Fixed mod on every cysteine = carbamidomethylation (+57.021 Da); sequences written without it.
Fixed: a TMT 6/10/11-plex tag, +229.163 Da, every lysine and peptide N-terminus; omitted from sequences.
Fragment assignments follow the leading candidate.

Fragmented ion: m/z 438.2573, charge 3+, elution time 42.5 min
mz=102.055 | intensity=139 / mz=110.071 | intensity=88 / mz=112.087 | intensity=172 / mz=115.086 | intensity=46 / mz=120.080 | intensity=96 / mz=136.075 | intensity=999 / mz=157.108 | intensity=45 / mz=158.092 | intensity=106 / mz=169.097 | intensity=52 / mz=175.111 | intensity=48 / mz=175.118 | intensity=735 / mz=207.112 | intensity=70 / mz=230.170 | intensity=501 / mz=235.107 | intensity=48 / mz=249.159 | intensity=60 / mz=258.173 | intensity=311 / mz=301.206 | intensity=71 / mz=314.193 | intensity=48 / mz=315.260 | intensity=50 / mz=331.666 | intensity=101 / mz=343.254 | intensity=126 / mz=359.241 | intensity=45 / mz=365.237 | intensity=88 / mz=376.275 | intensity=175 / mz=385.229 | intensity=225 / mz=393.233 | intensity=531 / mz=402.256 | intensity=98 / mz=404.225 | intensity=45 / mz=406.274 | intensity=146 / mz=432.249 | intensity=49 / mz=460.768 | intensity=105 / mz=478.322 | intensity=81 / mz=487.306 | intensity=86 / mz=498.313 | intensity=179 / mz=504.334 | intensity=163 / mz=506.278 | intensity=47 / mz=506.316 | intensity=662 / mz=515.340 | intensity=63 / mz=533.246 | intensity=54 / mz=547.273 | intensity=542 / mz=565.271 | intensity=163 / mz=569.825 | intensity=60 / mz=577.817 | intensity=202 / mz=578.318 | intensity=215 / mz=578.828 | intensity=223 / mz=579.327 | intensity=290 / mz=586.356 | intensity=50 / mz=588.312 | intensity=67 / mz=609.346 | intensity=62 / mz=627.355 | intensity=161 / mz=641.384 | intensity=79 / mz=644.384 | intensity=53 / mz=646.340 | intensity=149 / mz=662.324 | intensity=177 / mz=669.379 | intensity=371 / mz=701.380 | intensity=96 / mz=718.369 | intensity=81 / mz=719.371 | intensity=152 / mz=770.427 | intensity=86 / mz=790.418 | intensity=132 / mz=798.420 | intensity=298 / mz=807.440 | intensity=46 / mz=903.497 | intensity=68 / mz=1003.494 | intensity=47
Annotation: 136.075: imm. Y, 175.118: y1, 506.316: b2, 393.233: b1, 230.170: tag ion, 669.379: b3, 258.173: y4^2, 798.420: b4, 385.229: y3-NH3, 498.313: y4-NH3, 112.087: imm. R-NH3, 627.355: y5-NH3, 102.055: imm. E, 790.418: y6-NH3, 158.092: y1-NH3, 460.768: y7^2, 402.256: y3, 365.237: a1, 770.427: a4, 478.322: a2, 641.384: a3, 903.497: y7-NH3, 515.340: y4, 569.825: b7^2, 644.384: y5, 432.249: precursor-H2O^3, 314.193: y2-NH3, 807.440: y6, 157.108: y1-H2O, 404.225: y6^2
Ranking:
#1 YLYEIARR: 0.85
#2 YIYEIARR: 0.15
The I/L forms fit the peaks equally well.
Modified residues: only the fixed ones | Elemental formula: C58[13C]4H98N15[15N]O15 | Mass error: -0.1 ppm | Explained intensity: 62% | Bonds covered: 6 of 7 | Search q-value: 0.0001

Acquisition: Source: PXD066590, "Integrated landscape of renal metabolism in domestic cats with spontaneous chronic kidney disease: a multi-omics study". The sample was sourced from Felis catus. Sample details: material: kidney medulla. Digestion protease: trypsin. Instrument of acquisition: Orbitrap Fusion Lumos.